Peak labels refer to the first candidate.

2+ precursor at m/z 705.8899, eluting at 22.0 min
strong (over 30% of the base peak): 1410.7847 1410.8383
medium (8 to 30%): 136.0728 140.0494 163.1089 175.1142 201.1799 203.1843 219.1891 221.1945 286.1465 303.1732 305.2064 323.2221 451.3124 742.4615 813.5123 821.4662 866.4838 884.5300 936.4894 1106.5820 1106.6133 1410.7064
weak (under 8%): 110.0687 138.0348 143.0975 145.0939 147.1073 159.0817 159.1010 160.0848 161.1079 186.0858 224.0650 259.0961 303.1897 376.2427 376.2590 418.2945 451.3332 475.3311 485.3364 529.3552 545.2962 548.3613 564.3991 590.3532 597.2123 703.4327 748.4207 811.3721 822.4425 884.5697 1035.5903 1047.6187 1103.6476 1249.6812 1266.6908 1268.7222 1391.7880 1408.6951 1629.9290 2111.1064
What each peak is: [(303.1732, "y2 +QR"), (545.2962, "y4 +LE"), (821.4662, "y6 +LY"), (936.4894, "y7 +D"), (376.2427, "b1 +(itraq8)-A"), (590.3532, "b3 +VD"), (703.4327, "b4 +L"), (866.4838, "b5 +Y"), (286.1465, "y2-NH3"), (1410.7847, "precursor"), (136.0728, "immonium Y")]
Putative peptide: (itraq8)-AVDLYLEQR
ID confidence: high
Molecular formula: C56[13C]7H103N16[15N]O19 | Monoisotopic mass: 1409.7821 Da | Backbone bonds with an ion: 6 of 8 | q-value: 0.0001

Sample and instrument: Taxon: Arachis hypogaea. Peptides were generated by digestion with trypsin. The instrument in this experiment was TripleTOF 5600.